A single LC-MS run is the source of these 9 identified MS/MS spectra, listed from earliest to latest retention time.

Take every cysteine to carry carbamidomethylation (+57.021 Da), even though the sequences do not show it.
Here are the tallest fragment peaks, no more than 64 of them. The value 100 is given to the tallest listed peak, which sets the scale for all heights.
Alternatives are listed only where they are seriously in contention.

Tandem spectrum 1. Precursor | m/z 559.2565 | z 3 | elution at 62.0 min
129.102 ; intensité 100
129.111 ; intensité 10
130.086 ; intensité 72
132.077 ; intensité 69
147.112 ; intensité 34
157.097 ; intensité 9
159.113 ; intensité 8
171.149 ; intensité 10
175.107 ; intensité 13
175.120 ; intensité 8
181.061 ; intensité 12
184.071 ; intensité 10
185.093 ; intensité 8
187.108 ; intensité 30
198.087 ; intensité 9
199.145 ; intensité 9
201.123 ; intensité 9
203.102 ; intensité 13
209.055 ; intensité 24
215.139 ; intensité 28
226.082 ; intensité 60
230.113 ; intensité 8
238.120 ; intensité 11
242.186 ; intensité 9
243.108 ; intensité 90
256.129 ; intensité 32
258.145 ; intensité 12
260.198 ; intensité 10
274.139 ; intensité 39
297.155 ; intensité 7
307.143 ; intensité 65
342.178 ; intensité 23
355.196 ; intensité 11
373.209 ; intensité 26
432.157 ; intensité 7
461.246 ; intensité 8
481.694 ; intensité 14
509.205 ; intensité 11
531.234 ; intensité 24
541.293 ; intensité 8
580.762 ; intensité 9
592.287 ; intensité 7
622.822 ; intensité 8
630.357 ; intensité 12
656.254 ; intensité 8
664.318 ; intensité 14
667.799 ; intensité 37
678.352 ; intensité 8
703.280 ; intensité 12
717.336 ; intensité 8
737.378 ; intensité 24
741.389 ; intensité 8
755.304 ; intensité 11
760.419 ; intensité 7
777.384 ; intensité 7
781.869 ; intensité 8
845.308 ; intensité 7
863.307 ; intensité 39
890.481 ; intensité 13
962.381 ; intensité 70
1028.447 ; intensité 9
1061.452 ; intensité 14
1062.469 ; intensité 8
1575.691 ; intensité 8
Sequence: NQVSSVVVCGHSDCK
ID confidence: confident, 99%
Could also be: none
PTMs: only the fixed ones | Elemental formula: C66H110N22O25S2 | Bond coverage: 10 of 14 | Source protein: Carbonic anhydrase (TRIADDRAFT_29634, B3S5Y1) | Protein positions: 93-107
Peak assignments: 129.102 -> y1-H2O, 130.086 -> y1-NH3, 147.112 -> y1, 159.113 -> internal VS-CO, 171.149 -> internal VV-CO, 187.108 -> internal VS, 199.145 -> internal VV, 226.082 -> b2-NH3, 243.108 -> b2, 256.129 -> internal VSS-H2O, 274.139 -> internal VSS, 307.143 -> y2, 342.178 -> b3, 373.209 -> internal VSSV, 432.157 -> y7(2+), 481.694 -> y8(2+), 509.205 -> y4, 531.234 -> y9(2+), 580.762 -> y10(2+), 667.799 -> y12(2+), 703.280 -> y6, 717.336 -> y13(2+), 845.308 -> y7-H2O, 863.307 -> y7, 962.381 -> y8, 1061.452 -> y9

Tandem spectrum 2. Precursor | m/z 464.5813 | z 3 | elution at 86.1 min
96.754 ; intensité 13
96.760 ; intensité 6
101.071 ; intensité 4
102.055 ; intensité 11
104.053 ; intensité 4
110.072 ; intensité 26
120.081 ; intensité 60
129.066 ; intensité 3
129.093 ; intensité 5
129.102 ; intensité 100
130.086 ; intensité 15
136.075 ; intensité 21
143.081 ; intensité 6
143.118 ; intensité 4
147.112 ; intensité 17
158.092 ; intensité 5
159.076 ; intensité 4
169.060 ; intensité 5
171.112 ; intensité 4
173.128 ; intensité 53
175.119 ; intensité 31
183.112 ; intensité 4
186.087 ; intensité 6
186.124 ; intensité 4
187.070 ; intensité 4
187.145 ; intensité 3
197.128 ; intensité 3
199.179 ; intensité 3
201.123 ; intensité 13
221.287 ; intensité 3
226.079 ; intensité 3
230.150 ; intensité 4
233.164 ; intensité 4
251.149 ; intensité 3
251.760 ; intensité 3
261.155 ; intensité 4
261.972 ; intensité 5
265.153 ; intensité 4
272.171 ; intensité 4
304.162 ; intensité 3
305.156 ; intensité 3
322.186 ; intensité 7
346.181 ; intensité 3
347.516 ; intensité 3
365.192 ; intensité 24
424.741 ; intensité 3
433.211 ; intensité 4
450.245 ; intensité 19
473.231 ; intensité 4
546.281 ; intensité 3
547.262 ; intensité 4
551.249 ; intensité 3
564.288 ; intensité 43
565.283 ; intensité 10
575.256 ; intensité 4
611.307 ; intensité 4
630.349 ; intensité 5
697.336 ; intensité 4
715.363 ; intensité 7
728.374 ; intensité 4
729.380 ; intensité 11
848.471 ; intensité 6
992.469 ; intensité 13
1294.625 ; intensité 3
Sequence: LGTKGEEINQFR
ID confidence: confident, 99%
Could also be: none
PTMs: none | Elemental formula: C60H98N18O20 | Bond coverage: 7 of 11 | Source protein: Prefoldin subunit 2 (TRIADDRAFT_19142, B3RIW4) | Protein positions: 98-109
Peak assignments: 101.071 -> immonium Q, 102.055 -> immonium E, 120.081 -> immonium F, 143.118 -> a2, 158.092 -> y1-NH3, 171.112 -> b2, 175.119 -> y1, 322.186 -> y2, 450.245 -> y3, 546.281 -> y4-H2O, 547.262 -> y4-NH3, 564.288 -> y4, 715.363 -> b7, 992.469 -> y8

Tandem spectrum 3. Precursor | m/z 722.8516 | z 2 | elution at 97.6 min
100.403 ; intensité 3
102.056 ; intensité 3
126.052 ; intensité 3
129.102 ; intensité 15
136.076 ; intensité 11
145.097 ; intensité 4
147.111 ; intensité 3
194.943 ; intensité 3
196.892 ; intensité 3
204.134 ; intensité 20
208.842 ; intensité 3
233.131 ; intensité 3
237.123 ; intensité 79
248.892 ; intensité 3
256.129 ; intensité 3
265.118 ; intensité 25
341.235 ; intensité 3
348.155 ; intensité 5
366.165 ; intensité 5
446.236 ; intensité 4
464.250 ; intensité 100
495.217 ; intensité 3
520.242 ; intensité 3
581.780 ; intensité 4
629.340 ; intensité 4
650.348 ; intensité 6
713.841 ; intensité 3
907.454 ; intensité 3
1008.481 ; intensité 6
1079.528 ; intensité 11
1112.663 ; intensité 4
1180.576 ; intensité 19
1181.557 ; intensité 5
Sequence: TYTATEQSVPYGK
ID confidence: confident, 99%
Could also be: none
PTMs: none | Elemental formula: C64H97N15O23 | Bond coverage: 8 of 12 | Source protein: P-type domain-containing protein (TRIADDRAFT_25103, B3RWC4) | Protein positions: 994-1006
Peak assignments: 102.056 -> immonium E, 129.102 -> y1-H2O, 136.076 -> immonium Y, 147.111 -> y1, 204.134 -> y2, 237.123 -> a2, 265.118 -> b2, 348.155 -> b3-H2O, 366.165 -> b3, 446.236 -> y4-H2O, 464.250 -> y4, 520.242 -> b5-H2O, 581.780 -> y11-H2O(2+), 650.348 -> y6, 713.841 -> precursor-H2O(2+), 907.454 -> y8, 1008.481 -> y9, 1079.528 -> y10, 1180.576 -> y11

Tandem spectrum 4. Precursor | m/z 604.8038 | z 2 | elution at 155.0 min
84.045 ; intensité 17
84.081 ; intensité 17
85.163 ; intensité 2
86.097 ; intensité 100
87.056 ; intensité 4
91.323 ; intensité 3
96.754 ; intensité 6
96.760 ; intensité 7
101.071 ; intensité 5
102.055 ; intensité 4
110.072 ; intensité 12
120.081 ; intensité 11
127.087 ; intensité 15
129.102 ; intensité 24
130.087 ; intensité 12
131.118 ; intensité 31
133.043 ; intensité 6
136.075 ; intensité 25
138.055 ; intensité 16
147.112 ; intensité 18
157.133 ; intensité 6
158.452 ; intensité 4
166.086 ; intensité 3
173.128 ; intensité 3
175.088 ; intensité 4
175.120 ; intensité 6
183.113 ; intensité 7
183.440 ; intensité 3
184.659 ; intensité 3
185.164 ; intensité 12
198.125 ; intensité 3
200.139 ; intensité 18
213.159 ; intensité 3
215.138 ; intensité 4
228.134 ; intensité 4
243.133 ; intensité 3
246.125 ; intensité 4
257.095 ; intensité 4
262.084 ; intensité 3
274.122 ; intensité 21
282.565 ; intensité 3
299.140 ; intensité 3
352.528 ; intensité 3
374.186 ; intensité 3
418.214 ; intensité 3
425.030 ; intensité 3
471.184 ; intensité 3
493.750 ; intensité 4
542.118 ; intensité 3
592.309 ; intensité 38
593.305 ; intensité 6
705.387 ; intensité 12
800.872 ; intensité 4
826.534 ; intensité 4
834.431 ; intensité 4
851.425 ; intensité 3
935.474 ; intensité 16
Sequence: LCTEIPSNFK
ID confidence: confident, 99%
Could also be: none
PTMs: only the fixed ones | Elemental formula: C53H85N13O17S | Bond coverage: 5 of 9 | Source protein: Lipoxygenase domain-containing protein (TRIADDRAFT_50085, B3RT70) | Protein positions: 228-237
Peak assignments: 84.045 -> immonium E-H2O, 84.081 -> immonium K-NH3, 86.097 -> immonium L/I, 87.056 -> immonium N, 102.055 -> immonium E, 120.081 -> immonium F, 129.102 -> y1-H2O, 130.087 -> y1-NH3, 133.043 -> immonium C(cam), 147.112 -> y1, 215.138 -> internal EI-CO, 243.133 -> internal EI, 246.125 -> a2, 262.084 -> internal CT, 274.122 -> b2, 592.309 -> y5, 705.387 -> y6, 834.431 -> y7, 935.474 -> y8

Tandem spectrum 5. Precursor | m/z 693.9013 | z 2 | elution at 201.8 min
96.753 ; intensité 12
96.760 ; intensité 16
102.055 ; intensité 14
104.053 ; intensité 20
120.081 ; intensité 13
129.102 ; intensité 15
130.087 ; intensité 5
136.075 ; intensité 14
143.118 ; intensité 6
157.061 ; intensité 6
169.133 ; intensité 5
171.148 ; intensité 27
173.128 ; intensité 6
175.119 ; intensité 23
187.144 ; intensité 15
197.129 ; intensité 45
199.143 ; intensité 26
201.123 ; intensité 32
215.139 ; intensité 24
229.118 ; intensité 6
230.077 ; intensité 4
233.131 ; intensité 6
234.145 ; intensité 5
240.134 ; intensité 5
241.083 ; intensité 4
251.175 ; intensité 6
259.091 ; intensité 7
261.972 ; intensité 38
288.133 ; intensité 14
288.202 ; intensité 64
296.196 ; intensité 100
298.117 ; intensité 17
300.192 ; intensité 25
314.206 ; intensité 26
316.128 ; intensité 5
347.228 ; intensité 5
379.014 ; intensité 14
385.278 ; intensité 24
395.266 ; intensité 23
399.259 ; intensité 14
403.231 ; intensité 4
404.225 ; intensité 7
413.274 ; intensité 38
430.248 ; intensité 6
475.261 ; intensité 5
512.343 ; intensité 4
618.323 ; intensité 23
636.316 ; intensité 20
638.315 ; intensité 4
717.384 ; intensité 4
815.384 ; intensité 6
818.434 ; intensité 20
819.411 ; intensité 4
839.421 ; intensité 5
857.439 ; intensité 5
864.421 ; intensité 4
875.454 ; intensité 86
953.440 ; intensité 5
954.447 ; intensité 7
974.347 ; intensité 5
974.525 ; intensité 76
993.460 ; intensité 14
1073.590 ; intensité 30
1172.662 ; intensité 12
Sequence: ITVVVGTVTNDIR
ID confidence: confident, 99%
Could also be: none
PTMs: none | Elemental formula: C60H107N17O20 | Bond coverage: 10 of 12 | Source protein: Large ribosomal subunit protein uL15/eL18 domain-containing protein (TRIADDRAFT_52962, B3RMX6) | Protein positions: 78-90
Peak assignments: 171.148 -> internal VV-CO, 173.128 -> internal TV-CO, 175.119 -> y1, 187.144 -> a2, 197.129 -> b2-H2O, 199.143 -> internal VV, 201.123 -> internal TV, 215.139 -> b2, 229.118 -> internal DI, 230.077 -> internal ND, 288.202 -> y2, 296.196 -> b3-H2O, 300.192 -> internal TVV, 314.206 -> b3, 385.278 -> a4, 395.266 -> b4-H2O, 399.259 -> internal TVVV, 403.231 -> y3, 413.274 -> b4, 512.343 -> b5, 618.323 -> y5, 717.384 -> y6, 818.434 -> y7, 857.439 -> y8-H2O, 875.454 -> y8, 974.525 -> y9, 1073.590 -> y10, 1172.662 -> y11

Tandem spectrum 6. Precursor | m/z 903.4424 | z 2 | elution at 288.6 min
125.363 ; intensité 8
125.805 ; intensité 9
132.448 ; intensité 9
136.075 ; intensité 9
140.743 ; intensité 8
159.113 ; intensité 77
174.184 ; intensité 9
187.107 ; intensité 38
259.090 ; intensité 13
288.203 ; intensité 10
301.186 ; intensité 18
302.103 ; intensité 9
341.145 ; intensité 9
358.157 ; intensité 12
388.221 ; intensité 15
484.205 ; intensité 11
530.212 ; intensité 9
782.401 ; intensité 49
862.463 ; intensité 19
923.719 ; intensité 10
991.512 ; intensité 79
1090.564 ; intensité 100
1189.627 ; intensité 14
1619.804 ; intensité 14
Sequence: SVGDEEVVEFDVLSGPK
ID confidence: fairly confident, 90%
Could also be: none
PTMs: none | Elemental formula: C79H124N18O30 | Bond coverage: 7 of 16 | Source protein: CSD domain-containing protein (TRIADDRAFT_64023, B3RZU4) | Protein positions: 72-88
Peak assignments: 159.113 -> a2, 187.107 -> b2, 259.090 -> internal EE, 301.186 -> y3, 341.145 -> b4-H2O, 358.157 -> internal EEV, 388.221 -> y4, 862.463 -> y8, 991.512 -> y9, 1090.564 -> y10, 1189.627 -> y11, 1619.804 -> y15

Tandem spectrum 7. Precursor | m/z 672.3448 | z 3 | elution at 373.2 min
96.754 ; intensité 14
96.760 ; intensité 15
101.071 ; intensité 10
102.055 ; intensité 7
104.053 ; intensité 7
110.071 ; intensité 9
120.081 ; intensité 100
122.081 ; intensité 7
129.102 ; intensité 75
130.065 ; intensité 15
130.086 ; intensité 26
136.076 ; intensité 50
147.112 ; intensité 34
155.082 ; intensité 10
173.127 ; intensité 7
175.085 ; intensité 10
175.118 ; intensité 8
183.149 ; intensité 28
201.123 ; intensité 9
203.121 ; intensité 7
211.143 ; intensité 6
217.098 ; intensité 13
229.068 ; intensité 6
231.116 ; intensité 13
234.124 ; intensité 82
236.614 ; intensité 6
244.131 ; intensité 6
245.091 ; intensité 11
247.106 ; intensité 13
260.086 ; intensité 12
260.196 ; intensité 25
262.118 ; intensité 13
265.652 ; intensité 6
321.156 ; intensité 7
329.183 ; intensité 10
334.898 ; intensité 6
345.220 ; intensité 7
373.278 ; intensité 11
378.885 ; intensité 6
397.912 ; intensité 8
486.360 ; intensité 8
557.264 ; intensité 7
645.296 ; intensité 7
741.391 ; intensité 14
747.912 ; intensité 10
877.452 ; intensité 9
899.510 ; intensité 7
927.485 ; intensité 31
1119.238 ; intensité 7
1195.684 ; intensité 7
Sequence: NFSGDIKDSECYIILLK
ID confidence: fairly confident, 90%
Could also be: none
PTMs: only the fixed ones | Elemental formula: C90H143N21O29S | Bond coverage: 6 of 16 | Source protein: Fimbrin (TRIADDRAFT_59479, B3S5U5) | Protein positions: 290-306
Peak assignments: 102.055 -> immonium E, 120.081 -> immonium F, 129.102 -> y1-H2O, 130.086 -> y1-NH3, 136.076 -> immonium Y, 147.112 -> y1, 234.124 -> a2, 245.091 -> b2-NH3, 260.086 -> internal SGD, 260.196 -> y2, 262.118 -> b2, 321.156 -> a3, 373.278 -> y3, 486.360 -> y4, 747.912 -> y12(2+), 877.452 -> y15(2+)

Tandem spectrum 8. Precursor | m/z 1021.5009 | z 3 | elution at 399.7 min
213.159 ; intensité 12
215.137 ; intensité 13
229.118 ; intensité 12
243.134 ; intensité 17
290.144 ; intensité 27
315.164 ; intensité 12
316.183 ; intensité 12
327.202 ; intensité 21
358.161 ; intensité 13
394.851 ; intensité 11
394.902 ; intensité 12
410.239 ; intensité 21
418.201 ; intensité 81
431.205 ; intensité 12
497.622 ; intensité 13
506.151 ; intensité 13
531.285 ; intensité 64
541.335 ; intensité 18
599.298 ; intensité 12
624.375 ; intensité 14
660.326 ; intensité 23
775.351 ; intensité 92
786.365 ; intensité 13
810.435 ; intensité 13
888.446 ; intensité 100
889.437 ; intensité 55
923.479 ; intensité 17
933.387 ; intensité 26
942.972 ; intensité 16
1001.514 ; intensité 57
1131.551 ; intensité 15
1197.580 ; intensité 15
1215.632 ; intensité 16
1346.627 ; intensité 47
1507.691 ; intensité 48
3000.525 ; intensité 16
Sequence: VINTLTSQEQTIEVCSEEILDEIQDR
ID confidence: fairly confident, 90%
Could also be: none
PTMs: only the fixed ones | Elemental formula: C127H212N34O51S | Bond coverage: 12 of 25 | Source protein: Cytochrome b5 domain-containing protein 1 (TRIADDRAFT_27077, B3S092) | Protein positions: 128-153
Peak assignments: 213.159 -> b2, 215.137 -> internal TL, 229.118 -> internal EV, 243.134 -> internal IE, 290.144 -> y2, 316.183 -> internal TLT, 327.202 -> b3, 358.161 -> internal LDE, 410.239 -> b4-H2O, 418.201 -> y3, 506.151 -> internal CSEE, 531.285 -> y4, 541.335 -> b5, 624.375 -> b6-H2O, 660.326 -> y5, 775.351 -> y6, 888.446 -> y7, 1001.514 -> y8, 1197.580 -> b11-H2O, 1215.632 -> b11, 1346.627 -> y11

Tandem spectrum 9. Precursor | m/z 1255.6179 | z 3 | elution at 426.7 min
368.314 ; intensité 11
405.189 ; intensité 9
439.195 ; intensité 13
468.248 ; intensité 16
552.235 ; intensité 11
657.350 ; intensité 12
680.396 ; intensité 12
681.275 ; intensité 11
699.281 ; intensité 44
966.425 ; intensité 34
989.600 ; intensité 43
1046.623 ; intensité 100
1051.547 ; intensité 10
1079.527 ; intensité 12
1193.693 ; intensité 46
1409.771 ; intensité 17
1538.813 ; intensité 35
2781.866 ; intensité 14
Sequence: SGFFMEPAVLTNVADDNYAAIEESFGPVLVISSFK
ID confidence: fairly confident, 90%
Could also be: none
PTMs: none | Elemental formula: C173H258N38O54S | Bond coverage: 11 of 34 | Source protein: 10-formyltetrahydrofolate dehydrogenase (TRIADDRAFT_37496, B3RUH8) | Protein positions: 800-834
Peak assignments: 439.195 -> b4, 468.248 -> y4, 552.235 -> b5-H2O, 680.396 -> y6, 681.275 -> b6-H2O, 699.281 -> b6, 966.425 -> b9, 989.600 -> y9, 1046.623 -> y10, 1079.527 -> b10, 1193.693 -> y11, 1409.771 -> y13, 1538.813 -> y14

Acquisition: The sample originates from Trichoplax sp. H2. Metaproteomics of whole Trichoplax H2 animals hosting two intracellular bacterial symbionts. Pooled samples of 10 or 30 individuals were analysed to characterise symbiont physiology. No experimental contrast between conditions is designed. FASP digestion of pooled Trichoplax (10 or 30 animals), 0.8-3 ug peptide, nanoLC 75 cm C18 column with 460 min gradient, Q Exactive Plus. Sample details: material: whole animals. Protease for the digest: trypsin. The technique used to fragment the peptides was HCD.